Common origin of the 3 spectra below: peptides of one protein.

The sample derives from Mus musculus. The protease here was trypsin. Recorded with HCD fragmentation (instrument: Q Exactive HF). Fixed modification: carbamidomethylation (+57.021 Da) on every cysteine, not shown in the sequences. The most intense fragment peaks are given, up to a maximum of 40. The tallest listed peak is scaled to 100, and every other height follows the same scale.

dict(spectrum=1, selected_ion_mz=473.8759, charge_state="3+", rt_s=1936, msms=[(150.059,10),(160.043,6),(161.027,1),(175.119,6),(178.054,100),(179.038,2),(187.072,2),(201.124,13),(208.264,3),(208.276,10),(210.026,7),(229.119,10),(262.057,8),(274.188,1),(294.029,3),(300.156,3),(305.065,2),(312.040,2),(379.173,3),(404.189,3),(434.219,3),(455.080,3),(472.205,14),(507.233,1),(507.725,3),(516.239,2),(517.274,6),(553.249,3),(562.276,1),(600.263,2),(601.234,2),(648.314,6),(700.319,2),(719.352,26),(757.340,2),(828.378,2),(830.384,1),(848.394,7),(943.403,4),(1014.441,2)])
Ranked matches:
- RHSGDFGADAQGAM, firm, 99%
Annotation: b9++ 472.205, y1 150.059, b9 943.403, b7++ 379.173, b5 553.249, b10++ 507.725, b7 757.340, b8 828.378, b10 1014.441, b12++ 600.263, b6 700.319

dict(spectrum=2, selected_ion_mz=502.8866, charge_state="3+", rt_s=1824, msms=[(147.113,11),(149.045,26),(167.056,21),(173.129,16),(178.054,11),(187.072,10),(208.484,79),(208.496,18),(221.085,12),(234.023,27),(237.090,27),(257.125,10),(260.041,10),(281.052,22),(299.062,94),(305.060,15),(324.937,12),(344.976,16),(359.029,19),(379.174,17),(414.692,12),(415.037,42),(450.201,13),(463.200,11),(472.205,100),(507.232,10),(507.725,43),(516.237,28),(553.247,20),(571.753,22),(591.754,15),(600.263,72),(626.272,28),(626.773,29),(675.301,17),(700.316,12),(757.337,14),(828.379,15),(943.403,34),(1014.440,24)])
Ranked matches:
- RHSGDFGADAQGAMS, firm, 99%
Annotation: b9++ 472.205, b12++ 600.263, b10++ 507.725, b9 943.403, b13-H2O++ 626.773, y2 237.090, b10 1014.440, b11++ 571.753, b5 553.247, b7++ 379.174, b8 828.379, b12-NH3++ 591.754, b7 757.337, b8++ 414.692, b6 700.316, b9-H2O++ 463.200, int(AQG) 257.125, int(AD) 187.072

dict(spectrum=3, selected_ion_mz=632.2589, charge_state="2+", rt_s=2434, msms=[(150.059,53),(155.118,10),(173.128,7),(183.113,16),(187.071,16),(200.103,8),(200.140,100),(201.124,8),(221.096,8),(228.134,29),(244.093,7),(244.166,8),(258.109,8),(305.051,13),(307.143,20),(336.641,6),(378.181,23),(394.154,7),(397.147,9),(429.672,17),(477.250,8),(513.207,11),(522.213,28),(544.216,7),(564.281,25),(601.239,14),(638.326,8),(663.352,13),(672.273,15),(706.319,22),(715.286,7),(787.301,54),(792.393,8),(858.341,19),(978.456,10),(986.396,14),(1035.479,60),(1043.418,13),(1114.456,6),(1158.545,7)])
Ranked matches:
- HSGDFGADAQGAM, firm, 99%
Annotation: b8 787.301, y1 150.059, b11++ 522.213, b9 858.341, b9++ 429.672, b7 672.273, b6 601.239, b10 986.396, b11 1043.418, b11-H2O++ 513.207, b4 397.147, int(ADA) 258.109, y2 221.096, b5 544.216, b8++ 394.154, int(GAD) 244.093, b7++ 336.641, b12 1114.456

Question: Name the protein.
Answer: Myoglobin (Mb, P04247).

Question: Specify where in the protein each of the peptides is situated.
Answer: RHSGDFGADAQGAM (119-132), RHSGDFGADAQGAMS (119-133), HSGDFGADAQGAM (120-132).

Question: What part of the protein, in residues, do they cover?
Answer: 10% (15 of 154 residues).